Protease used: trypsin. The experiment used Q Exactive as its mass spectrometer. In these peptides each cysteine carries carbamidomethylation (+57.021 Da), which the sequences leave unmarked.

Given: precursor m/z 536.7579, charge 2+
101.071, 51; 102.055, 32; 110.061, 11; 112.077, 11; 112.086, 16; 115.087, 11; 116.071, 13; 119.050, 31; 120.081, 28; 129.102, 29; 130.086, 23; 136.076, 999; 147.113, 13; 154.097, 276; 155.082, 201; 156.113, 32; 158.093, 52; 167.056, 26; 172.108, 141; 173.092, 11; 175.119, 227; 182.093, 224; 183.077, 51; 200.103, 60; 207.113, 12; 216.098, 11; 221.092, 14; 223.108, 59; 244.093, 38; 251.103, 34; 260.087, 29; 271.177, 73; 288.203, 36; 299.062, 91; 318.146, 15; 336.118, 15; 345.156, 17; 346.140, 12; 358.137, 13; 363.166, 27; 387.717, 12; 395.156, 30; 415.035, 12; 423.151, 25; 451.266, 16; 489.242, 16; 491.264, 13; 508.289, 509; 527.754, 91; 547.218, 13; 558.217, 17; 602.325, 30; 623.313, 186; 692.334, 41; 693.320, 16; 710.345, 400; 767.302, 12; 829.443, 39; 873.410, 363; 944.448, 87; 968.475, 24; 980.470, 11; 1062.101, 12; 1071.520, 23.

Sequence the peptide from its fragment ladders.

The precursor is at m/z 536.7579, its charge is 2+, and its neutral mass is 1071.501 Da.

y series read C-terminus first; origin at water plus a proton (19.018):
y1 175.119: +156.101 = R
y2 288.203: +113.084 = L/I
y3 451.266: +163.063 = Y
y4 508.289: +57.023 = G
y5 623.313: +115.024 = D
y6 710.345: +87.032 = S
y7 873.410: +163.065 = Y
y8 944.448: +71.038 = A
Taking the last y ion from MH+ leaves 128.06 = Q

b ions, from the N-terminus, starting at a proton (1.007):
b2 200.103: +199.096 = a mass that would fit A + Q
b3 363.166: +163.063 = Y

Match: QAYSDGYLR, calculated mass 1071.499 Da. Telling L from I takes more than these masses.

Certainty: high, 99%
Fragment annotation: imm Y 136.076 | y4 508.289 | y6 710.345 | y7 873.410 | y1 175.119 | b2-18 182.093 | y5 623.313 | a2 172.108 | parent-18(2+) 527.754 | y8 944.448 | y2-17 271.177 | b2 200.103 | internal YS-28 223.108 | y1-17 158.093 | b2-17 183.077 | a1 101.071 | y6-18 692.334 | y2 288.203 | internal YS 251.103 | internal SDG 260.087 | b3 363.166 | internal YSDG 423.151 | b3-18 345.156 | y3 451.266 | imm R-17 112.086 | y6-17 693.320 | internal DGY 336.118 | internal GY 221.092 | y4-17 491.264 | b5-18 547.218 | b3-17 346.140 | b7-18 767.302